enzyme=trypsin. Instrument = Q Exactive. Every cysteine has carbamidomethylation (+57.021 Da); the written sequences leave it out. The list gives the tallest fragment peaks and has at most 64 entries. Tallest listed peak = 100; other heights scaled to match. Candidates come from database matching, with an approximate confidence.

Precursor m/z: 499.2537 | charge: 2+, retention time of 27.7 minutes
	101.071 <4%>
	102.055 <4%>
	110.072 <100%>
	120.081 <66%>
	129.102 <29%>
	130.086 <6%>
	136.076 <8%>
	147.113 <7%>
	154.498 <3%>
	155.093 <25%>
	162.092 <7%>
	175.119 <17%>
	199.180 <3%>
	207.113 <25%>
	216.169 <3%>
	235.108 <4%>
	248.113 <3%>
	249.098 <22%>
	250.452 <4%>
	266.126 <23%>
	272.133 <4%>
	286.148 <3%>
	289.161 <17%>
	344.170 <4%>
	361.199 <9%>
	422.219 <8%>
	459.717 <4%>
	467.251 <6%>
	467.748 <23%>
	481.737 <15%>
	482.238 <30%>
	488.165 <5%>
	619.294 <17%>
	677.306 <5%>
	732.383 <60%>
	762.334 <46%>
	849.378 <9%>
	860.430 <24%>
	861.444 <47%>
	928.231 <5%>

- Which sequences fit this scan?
  HQIMQGQR
Assignment confidence: fairly high, 95%
Close rivals: none

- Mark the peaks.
  101.071 -> Q immonium, 110.072 -> H immonium, 175.119 -> y1, 248.113 -> b2-H2O, 249.098 -> b2-NH3, 266.126 -> b2, 286.148 -> y2-NH3, 361.199 -> b3-H2O, 619.294 -> y5, 732.383 -> y6, 860.430 -> y7

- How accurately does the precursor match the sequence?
  theoretical_mz=499.2534; error=+0.5 ppm.

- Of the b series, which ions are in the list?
  b2.

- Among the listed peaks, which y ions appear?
  y1, y5, y6 and y7.